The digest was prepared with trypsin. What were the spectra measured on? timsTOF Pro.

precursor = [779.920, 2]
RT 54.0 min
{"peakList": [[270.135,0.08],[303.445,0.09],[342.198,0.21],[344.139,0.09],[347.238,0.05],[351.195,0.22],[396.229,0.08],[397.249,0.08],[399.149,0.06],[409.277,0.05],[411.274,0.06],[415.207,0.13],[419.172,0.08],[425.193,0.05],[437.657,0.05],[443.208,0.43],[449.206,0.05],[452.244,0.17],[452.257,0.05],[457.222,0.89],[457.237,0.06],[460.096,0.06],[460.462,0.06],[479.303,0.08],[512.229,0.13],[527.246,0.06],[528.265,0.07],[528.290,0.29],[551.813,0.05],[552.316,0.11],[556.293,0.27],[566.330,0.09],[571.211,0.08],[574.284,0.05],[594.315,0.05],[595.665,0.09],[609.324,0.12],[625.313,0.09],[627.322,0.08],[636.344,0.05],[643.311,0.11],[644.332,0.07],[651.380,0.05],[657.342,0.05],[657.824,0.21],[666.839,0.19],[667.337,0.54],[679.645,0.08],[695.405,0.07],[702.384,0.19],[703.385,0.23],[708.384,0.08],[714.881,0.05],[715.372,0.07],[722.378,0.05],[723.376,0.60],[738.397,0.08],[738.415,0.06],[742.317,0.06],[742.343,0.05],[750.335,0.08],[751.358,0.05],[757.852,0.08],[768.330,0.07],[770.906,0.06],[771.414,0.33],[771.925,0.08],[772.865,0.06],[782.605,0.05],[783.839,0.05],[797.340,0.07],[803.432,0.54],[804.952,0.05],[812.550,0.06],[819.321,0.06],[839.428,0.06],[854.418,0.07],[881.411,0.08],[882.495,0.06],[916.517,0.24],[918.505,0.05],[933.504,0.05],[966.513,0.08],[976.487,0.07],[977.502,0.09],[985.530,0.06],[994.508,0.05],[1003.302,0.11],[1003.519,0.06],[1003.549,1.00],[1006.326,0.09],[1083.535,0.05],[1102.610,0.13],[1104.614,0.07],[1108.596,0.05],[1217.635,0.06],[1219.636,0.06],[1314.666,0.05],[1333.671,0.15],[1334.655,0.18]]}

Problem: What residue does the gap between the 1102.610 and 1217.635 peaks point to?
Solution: The spacing of 115.025 matches aspartate (D), whose residue mass is 115.027.

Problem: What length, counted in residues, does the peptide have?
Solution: It contains 14 residues.

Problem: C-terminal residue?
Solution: It is lysine (K).

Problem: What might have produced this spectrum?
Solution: ILDDVSLTHLTFGK [0.99]

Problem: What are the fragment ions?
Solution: 342.198 b3; 344.139 internal-LDD; 351.195 y3; 443.208 internal-LDDV; 452.244 y4; 457.222 b4; 551.813 y10++; 556.293 b5; 609.324 y11++; 625.313 b6-H2O; 657.824 y12-H2O++; 666.839 y12++; 702.384 y6; 723.376 y13++; 738.397 b7-H2O; 770.906 precursor-H2O++; 771.414 precursor-NH3++; 803.432 y7; 839.428 b8-H2O; 916.517 y8; 966.513 a9; 976.487 b9-H2O; 985.530 y9-H2O; 994.508 b9; 1003.549 y9; 1102.610 y10; 1217.635 y11; 1314.666 y12-H2O